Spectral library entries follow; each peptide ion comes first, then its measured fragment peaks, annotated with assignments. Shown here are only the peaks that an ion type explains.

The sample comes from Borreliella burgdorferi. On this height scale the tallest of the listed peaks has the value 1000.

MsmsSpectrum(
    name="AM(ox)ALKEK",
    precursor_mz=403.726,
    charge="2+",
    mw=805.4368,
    productMz=[84.04, 84.08, 86.10, 101.11, 102.06, 129.10, 130.09, 147.11, 226.12, 258.15, 276.16, 290.12, 371.23, 371.73, 386.24, 395.21, 517.34, 643.31],
    ab=[102, 578, 652, 49, 89, 1000, 325, 406, 41, 262, 264, 42, 30, 48, 198, 148, 200, 35],
    label=["immonium E-H2O", "immonium K-NH3", "immonium L/I", "immonium K", "immonium E", "y1-H2O", "y1-NH3", "y1", "b3-CH4SO", "y2-H2O", "y2", "b3", "int LKE", "p-CH4SO++", "y3-H2O", "p-NH3++", "y4", "b6-NH3"]
)
Conf.: very strong